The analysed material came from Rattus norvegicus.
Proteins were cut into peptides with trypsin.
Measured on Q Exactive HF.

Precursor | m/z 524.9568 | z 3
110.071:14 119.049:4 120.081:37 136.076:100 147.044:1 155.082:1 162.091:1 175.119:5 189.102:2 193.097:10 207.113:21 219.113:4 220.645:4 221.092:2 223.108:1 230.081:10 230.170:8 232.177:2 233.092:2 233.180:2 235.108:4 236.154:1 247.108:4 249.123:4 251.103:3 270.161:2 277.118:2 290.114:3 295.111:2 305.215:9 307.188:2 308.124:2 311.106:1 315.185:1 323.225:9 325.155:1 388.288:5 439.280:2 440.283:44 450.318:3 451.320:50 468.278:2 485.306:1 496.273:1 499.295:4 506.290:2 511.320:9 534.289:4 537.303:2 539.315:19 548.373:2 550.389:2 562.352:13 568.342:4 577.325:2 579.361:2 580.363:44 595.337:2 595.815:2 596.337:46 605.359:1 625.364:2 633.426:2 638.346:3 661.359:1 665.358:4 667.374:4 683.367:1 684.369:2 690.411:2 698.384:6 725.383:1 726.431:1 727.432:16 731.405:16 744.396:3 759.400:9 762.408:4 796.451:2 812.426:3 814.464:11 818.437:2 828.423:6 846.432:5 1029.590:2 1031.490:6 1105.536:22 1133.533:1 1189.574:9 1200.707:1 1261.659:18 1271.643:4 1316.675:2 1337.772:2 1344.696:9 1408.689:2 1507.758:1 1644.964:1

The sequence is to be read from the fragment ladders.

In neutral form, the 3+ precursor at m/z 524.9568 has a mass of 1571.849 Da.

y ions read from the C-terminal end; the starting point is water plus a proton (19.018):
y1 451.320: +432.302 = K(+304.21)
y2 580.363: +129.043 = E
y3 727.432: +147.069 = F
y4 814.464: +87.032 = S
MH+ minus the last y ion: 758.39 = residues left unassigned

Start at 1.007 (a proton) and follow the b series from the N-terminus:
b1 468.278: +467.271 = Y with the terminal +304.21
b2 539.315: +71.037 = A
b3 596.337: +57.022 = G
b4 759.400: +163.063 = Y
b5 846.432: +87.032 = S
Beyond the last b ion, up to the whole peptide (MH+, less water): 708.41 = residues left unassigned

The match is (tmtpro)-YAGYSFEK(tmtpro) (calculated mass 1571.848 Da).

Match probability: 0.99
Annotated peaks: imm(F) at 120.081 | imm(Y) at 136.076 | int(GY-CO) at 193.097 | int(SF-CO) at 207.113 | int(GY) at 221.092 | int(YS-CO) at 223.108 | int(YS-H2O) at 233.092 | int(SF) at 235.108 | int(FE-CO) at 249.123 | int(YS) at 251.103 | int(FE) at 277.118 | int(GYS-H2O) at 290.114 | tag ion at 305.215 | int(GYS) at 308.124 | a1+ at 440.283 | y1+ at 451.320 | b1+ at 468.278 | a2+ at 511.320 | b2+ at 539.315 | y2-H2O+ at 562.352 | a3+ at 568.342 | y2+ at 580.363 | b3+ at 596.337 | y3+ at 727.432 | a4+ at 731.405 | b4+ at 759.400 | y4-H2O+ at 796.451 | y4+ at 814.464 | a5+ at 818.437 | b5-H2O+ at 828.423 | b5+ at 846.432